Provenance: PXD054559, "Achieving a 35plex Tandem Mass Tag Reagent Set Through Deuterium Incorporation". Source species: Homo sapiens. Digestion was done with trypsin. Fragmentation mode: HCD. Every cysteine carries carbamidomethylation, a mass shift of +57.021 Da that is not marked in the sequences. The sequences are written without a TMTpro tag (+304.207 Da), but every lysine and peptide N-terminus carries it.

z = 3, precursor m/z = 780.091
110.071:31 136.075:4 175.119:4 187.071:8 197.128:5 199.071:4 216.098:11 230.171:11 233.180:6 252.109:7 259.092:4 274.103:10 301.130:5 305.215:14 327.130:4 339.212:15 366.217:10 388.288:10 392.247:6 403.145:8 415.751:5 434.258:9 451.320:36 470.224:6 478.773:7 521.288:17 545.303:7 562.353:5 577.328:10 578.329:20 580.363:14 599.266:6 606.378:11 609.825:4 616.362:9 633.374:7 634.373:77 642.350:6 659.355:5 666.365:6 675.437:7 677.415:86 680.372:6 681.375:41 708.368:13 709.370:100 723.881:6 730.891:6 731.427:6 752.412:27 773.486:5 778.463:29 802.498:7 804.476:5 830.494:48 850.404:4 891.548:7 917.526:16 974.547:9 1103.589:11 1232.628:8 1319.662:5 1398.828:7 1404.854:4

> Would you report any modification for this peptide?
No modifications to list.

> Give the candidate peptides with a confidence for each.
ESLPVSGEESQLTPEK, probability 99%

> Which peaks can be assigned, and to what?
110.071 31 ?
136.075 4 ?
175.119 4 ?
187.071 8 GE internal
197.128 5 PV internal
199.071 4 ?
216.098 11 SQ internal
230.171 11 ?
233.180 6 ?
252.109 7 ?
259.092 4 EE internal
274.103 10 SGE internal
301.130 5 ?
305.215 14 cleaved tag
327.130 4 ?
339.212 15 y3++
366.217 10 ?
388.288 10 ?
392.247 6 ?
403.145 8 SGEE internal
415.751 5 ?
434.258 9 b1
451.320 36 y1
470.224 6 PVSGE internal
478.773 7 ?
521.288 17 b2
545.303 7 ?
562.353 5 y2-H2O
577.328 10 ?
578.329 20 ?
580.363 14 y2
599.266 6 PVSGEE internal
606.378 11 a3
609.825 4 y8-NH3++
616.362 9 b3-H2O
633.374 7 ?
634.373 77 b3
642.350 6 ?
659.355 5 ?
666.365 6 ?
675.437 7 ?
677.415 86 y3
680.372 6 ?
681.375 41 ?
708.368 13 ?
709.370 100 ?
723.881 6 ?
730.891 6 ?
731.427 6 b4
752.412 27 ?
773.486 5 ?
778.463 29 y4
802.498 7 a5
804.476 5 ?
830.494 48 b5
850.404 4 ?
891.548 7 y5
917.526 16 b6
974.547 9 b7
1103.589 11 b8
1232.628 8 b9
1319.662 5 b10
1398.828 7 ?
1404.854 4 ?